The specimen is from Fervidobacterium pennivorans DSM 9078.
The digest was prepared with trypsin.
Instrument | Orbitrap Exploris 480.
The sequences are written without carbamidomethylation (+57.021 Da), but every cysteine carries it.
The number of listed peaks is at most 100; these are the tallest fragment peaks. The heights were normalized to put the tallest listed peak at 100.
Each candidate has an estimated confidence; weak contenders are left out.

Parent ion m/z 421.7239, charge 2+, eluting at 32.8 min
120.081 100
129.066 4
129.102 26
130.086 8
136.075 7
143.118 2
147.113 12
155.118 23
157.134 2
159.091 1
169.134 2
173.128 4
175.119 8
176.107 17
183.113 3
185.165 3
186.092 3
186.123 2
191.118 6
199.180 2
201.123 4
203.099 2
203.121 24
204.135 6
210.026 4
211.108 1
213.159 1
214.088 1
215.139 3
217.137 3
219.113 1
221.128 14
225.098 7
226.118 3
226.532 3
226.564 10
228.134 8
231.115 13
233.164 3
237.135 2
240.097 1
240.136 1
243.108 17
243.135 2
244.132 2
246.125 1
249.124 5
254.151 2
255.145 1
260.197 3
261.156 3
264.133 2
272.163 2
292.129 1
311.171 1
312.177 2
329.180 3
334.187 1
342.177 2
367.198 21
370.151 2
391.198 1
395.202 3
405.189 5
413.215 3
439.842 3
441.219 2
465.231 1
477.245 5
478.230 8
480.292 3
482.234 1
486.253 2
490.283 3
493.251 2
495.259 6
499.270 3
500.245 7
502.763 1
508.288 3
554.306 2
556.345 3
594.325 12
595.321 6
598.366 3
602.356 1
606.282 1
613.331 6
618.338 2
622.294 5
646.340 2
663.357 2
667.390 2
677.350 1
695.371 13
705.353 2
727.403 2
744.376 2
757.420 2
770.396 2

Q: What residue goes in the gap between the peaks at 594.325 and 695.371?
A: The difference is 101.046, which corresponds to threonine (T), residue mass 101.048.

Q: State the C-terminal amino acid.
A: Residue: lysine (K).

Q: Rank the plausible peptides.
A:
* FTVQYGK - 0.99

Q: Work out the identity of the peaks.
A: y1 at 147.113 | y2 at 204.135 | y3 at 367.198 | y4 at 495.259 | y5 at 594.325 | y6 at 695.371 | b2 at 249.124 | y1-H2O at 129.102 | y1-NH3 at 130.086 | y2-H2O at 186.123 | y4-H2O at 477.245 | y4-NH3 at 478.230 | b2-H2O at 231.115 | b5-NH3 at 622.294 | a2 at 221.128 | p-NH3(2+) at 413.215 | internal-TV-CO at 173.128 | internal-TV-H2O at 183.113 | internal-TV at 201.123 | internal-VQ at 228.134 | internal-QY-CO at 264.133 | internal-QY at 292.129 | internal-TVQ-H2O at 311.171 | internal-TVQ at 329.180 | internal-VQY at 391.198 | Imm-F at 120.081 | Imm-Y at 136.075